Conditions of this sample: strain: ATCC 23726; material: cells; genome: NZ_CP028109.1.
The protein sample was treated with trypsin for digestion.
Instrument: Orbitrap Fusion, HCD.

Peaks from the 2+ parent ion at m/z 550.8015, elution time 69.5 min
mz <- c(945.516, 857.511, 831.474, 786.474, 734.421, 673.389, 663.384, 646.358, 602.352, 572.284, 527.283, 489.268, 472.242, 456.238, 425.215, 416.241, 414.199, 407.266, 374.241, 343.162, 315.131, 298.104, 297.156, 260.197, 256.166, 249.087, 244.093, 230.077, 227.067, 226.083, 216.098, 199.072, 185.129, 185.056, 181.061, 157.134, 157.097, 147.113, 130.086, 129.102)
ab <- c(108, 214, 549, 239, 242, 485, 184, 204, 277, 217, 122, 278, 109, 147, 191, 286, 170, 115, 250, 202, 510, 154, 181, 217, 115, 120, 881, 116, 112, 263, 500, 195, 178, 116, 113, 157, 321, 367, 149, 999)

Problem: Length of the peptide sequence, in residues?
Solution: 10 residues long.

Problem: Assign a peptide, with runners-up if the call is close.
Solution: NEALAIDNLK (near certain)

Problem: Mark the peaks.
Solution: 129.102 (y1-18); 130.086 (y1-17); 147.113 (y1); 157.134 (internal-AL-28); 185.129 (internal-AL); 216.098 (a2); 226.083 (b2-18); 227.067 (b2-17); 230.077 (internal-DN); 244.093 (b2); 256.166 (internal-ALA); 260.197 (y2); 298.104 (b3-17); 315.131 (b3); 343.162 (internal-IDN); 374.241 (y3); 414.199 (internal-AIDN); 472.242 (y4-17); 489.268 (y4); 602.352 (y5); 673.389 (y6); 786.474 (y7); 857.511 (y8)
Probable second peptide in the scan: GVNPAQQFIK [z=2] - 157.097 (b2); 407.266 (y3); 663.384 (y5); 734.421 (y6); 831.474 (y7); 945.516 (y8)